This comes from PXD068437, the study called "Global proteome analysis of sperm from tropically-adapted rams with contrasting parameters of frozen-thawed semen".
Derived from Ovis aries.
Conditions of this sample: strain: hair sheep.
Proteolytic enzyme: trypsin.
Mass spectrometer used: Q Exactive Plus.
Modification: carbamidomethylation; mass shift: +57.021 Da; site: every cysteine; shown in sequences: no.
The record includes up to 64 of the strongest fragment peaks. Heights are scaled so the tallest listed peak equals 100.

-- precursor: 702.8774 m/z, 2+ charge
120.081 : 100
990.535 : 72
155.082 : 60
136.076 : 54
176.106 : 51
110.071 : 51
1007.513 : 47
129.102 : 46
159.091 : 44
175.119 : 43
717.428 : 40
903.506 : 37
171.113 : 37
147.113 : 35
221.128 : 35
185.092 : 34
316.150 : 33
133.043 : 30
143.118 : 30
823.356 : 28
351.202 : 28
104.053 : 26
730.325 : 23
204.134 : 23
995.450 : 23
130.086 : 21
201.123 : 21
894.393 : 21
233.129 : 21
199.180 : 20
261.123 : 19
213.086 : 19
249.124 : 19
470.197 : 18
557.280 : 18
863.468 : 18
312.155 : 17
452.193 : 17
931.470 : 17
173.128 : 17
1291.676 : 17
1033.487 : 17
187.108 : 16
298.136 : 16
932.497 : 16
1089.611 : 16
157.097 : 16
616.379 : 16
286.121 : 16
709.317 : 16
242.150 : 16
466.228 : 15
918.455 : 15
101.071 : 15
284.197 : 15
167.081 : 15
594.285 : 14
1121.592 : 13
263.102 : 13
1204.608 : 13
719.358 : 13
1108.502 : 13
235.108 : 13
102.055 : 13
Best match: ISDVSWTIQLSR
Reliability: 99%
Modifications: none | Chemical formula: C62H101N17O20 | Error: -0.4 ppm | Measured neutral mass: 1403.740 Da | Residues whose order the peaks leave open: I8-S11
Matched peaks: {"101.071": "Q immonium", "159.091": "W immonium", "173.128": "a2", "175.119": "y1", "201.123": "b2", "298.136": "b3-H2O", "316.150": "b3", "616.379": "y5", "717.428": "y6", "903.506": "y7", "990.535": "y8", "1089.611": "y9", "1291.676": "y11"}